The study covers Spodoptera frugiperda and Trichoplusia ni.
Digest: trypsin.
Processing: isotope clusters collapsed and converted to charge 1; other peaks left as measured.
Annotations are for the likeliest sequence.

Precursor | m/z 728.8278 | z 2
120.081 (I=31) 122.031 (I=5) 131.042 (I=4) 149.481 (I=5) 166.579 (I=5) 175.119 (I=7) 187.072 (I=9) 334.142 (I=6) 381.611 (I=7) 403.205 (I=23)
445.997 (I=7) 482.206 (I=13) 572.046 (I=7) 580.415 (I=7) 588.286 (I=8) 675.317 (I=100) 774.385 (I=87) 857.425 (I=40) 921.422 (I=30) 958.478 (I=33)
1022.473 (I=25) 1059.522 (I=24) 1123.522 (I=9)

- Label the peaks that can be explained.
  120.081: imm F, 175.119: y1, 187.072: b2, 334.142: b3, 403.205: y4, 588.286: y6, 675.317: y7, 774.385: y8, 857.425: y9-CH4SO, 921.422: y9, 1022.473: y10, 1059.522: y11-CH4SO, 1123.522: y11

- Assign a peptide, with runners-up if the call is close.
    EGFTTM[+15.9949]VSNAGGNR, probability 0.99